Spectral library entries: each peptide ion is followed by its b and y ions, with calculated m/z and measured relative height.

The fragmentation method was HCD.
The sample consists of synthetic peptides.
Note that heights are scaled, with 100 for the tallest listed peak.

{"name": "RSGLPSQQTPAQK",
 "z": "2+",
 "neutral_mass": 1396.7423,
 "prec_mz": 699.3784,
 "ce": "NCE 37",
 "mz": [147.113,244.140,275.171,299.669,301.162,346.208,363.698,414.246,427.728,443.261,478.251,511.299,526.778,544.309,562.296,598.331,626.326,672.367,726.389,854.448,887.458,955.496,984.511,1052.548,1123.585,1251.644],
 "I": [25,3,28,3,7,15,6,70,11,100,19,5,1,13,3,20,2,1,43,45,2,82,9,5,35,15],
 "ann": ["y(1)","b(2)","y(2)","b(6)^2","b(3)","y(3)","b(7)^2","b(4)","b(8)^2","y(4)","b(9)^2","b(5)","b(10)^2","y(5)","b(11)^2","b(6)","b(12)^2","y(6)","b(7)","b(8)","y(8)","b(9)","y(9)","b(10)","b(11)","b(12)"]}

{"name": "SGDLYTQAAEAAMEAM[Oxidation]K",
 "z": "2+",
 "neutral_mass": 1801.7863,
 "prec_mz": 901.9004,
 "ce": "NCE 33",
 "mz": [145.061,147.113,260.088,294.148,365.185,373.172,494.228,536.235,625.268,637.283,696.305,765.341,767.343,836.378,896.385,907.416,967.422,1036.458,1038.459,1107.495,1166.518,1267.566,1430.629],
 "I": [6,7,100,16,25,31,18,13,20,7,18,3,20,6,16,2,31,2,29,1,13,28,9],
 "ann": ["b(2)","y(1)","b(3)","y(2)","y(3)","b(4)","y(4)","b(5)","y(5)","b(6)","y(6)","b(7)","y(7)","b(8)","y(8)","b(9)","y(9)","b(10)","y(10)","b(11)","y(11)","y(12)","y(13)"]}

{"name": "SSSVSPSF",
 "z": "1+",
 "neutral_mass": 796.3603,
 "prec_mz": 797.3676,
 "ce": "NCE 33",
 "mz": [166.086,175.071,253.118,262.103,350.171,361.172,437.203,448.204],
 "I": [3,5,26,6,100,4,33,9],
 "ann": ["y(1)","b(2)","y(2)","b(3)","y(3)","b(4)","y(4)","b(5)"]}

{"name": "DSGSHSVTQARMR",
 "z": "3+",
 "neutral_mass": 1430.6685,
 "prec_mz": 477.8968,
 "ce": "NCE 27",
 "mz": [175.119,203.066,260.088,347.120,381.706,431.240,474.756,484.179,543.285,571.211,586.801,615.312,658.828],
 "I": [6,14,3,6,6,14,100,8,83,3,42,99,6],
 "ann": ["y(1)","b(2)","b(3)","b(4)","y(6)^2","y(7)^2","y(8)^2","b(5)","y(9)^2","b(6)","y(10)^2","y(11)^2","y(12)^2"]}

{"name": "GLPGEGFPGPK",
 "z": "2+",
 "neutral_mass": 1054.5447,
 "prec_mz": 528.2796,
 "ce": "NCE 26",
 "mz": [171.113,398.240,443.227,602.330,731.372,788.394,885.446],
 "I": [1,1,100,2,2,5,6],
 "ann": ["b(2)","y(4)","y(9)^2","y(6)","y(7)","y(8)","y(9)"]}

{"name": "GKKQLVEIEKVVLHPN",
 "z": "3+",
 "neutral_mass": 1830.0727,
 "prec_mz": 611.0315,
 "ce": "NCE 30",
 "mz": [133.061,186.124,230.114,314.219,367.172,403.748,442.277,468.269,524.811,555.361,579.325,589.332,626.885,638.867,654.430,678.393,695.409,732.961,759.438,783.472,801.490,806.488,823.485,896.556,935.531,1025.599,1048.615,1177.658],
 "I": [7,20,100,7,5,7,5,2,2,7,11,2,7,5,7,16,9,5,18,9,55,9,32,5,7,7,2,2],
 "ann": ["y(1)","b(2)","y(2)","b(3)","y(3)","y(7)^2","b(4)","y(8)^2","y(9)^2","b(5)","y(5)","y(10)^2","b(11)^2","y(11)^2","b(6)","y(6)","y(12)^2","b(13)^2","y(13)^2","b(7)","b(14)^2","y(7)","y(14)^2","b(8)","y(8)","b(9)","y(9)","y(10)"]}

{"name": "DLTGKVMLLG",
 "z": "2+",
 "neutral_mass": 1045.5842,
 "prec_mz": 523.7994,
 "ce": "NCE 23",
 "mz": [189.123,229.118,302.207,330.166,373.199,409.744,429.741,433.248,486.283,614.351,717.433,745.391,818.480,858.475],
 "I": [47,39,3,9,3,8,20,2,15,4,21,15,62,100],
 "ann": ["y(2)","b(2)","y(3)","b(3)","b(7)^2","y(8)^2","b(8)^2","y(4)","b(9)^2","b(6)","y(7)","b(7)","y(8)","b(8)"]}

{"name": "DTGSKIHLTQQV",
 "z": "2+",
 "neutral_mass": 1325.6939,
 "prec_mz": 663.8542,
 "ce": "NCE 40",
 "mz": [118.086,217.082,246.145,274.103,361.135,370.190,374.203,419.743,426.732,475.251,477.256,489.230,541.285,588.335,602.314,605.315,606.341,725.394,739.373,838.478,852.457,953.505,966.573,1053.605,1081.564,1110.627],
 "I": [37,100,53,12,43,71,16,10,18,10,27,25,20,8,75,6,16,14,98,10,29,16,6,4,10,4],
 "ann": ["y(1)","b(2)","y(2)","b(3)","b(4)","b(7)^2","y(3)","y(7)^2","b(8)^2","y(4)","b(9)^2","b(5)","b(10)^2","y(5)","b(6)","b(11)^2","y(11)^2","y(6)","b(7)","y(7)","b(8)","b(9)","y(8)","y(9)","b(10)","y(10)"]}

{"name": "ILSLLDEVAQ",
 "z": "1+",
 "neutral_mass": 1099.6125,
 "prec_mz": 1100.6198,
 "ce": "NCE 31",
 "mz": [147.076,218.114,227.175,314.207,427.292,540.376,655.403,784.445,883.513],
 "I": [8,29,50,100,65,19,28,27,13],
 "ann": ["y(1)","y(2)","b(2)","b(3)","b(4)","b(5)","b(6)","b(7)","b(8)"]}

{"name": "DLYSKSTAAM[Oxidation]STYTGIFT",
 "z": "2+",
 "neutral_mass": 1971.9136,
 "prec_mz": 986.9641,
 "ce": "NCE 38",
 "mz": [120.066,229.118,267.134,392.182,469.235,479.214,542.753,607.309,694.341,795.388,866.425,937.463,1084.498],
 "I": [9,94,100,50,12,20,16,11,21,7,19,29,8],
 "ann": ["y(1)","b(2)","y(2)","b(3)","b(9)^2","b(4)","b(10)^2","b(5)","b(6)","b(7)","b(8)","b(9)","b(10)"]}

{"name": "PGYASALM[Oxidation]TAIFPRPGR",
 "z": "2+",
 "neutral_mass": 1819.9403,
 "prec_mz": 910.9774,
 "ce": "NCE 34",
 "mz": [155.081,175.119,318.145,329.193,389.182,457.272,476.214,547.251,582.347,660.335,729.415,752.409,842.500,908.418,913.537,979.455,1014.584,1161.620],
 "I": [60,70,100,60,60,20,20,30,30,40,30,10,10,10,20,10,20,10],
 "ann": ["b(2)","y(1)","b(3)","y(3)","b(4)","y(8)^2","b(5)","b(6)","y(5)","b(7)","y(6)","y(14)^2","y(7)","b(9)","y(8)","b(10)","y(9)","y(10)"]}

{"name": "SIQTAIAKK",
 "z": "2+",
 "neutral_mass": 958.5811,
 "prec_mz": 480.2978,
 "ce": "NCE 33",
 "mz": [147.113,201.123,265.687,275.208,329.182,346.245,380.240,430.230,436.782,459.329,501.267,530.366,614.351,631.414,759.472],
 "I": [28,57,2,31,14,49,16,5,8,24,3,35,6,78,100],
 "ann": ["y(1)","b(2)","y(5)^2","y(2)","b(3)","y(3)","y(7)^2","b(4)","y(8)^2","y(4)","b(5)","y(5)","b(6)","y(6)","y(7)"]}

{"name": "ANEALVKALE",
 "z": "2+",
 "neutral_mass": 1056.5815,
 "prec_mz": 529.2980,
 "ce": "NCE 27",
 "mz": [148.060,186.087,261.145,315.130,332.182,336.718,363.711,386.167,399.229,436.758,460.277,493.779,499.251,559.345,598.320,672.429,743.466,797.452,872.509,910.536,986.552],
 "I": [71,79,29,60,4,2,3,28,4,2,60,5,16,89,10,100,78,39,65,27,2],
 "ann": ["y(1)","b(2)","y(2)","b(3)","y(3)","y(6)^2","b(7)^2","b(4)","b(8)^2","y(8)^2","y(4)","y(9)^2","b(5)","y(5)","b(6)","y(6)","y(7)","b(8)","y(8)","b(9)","y(9)"]}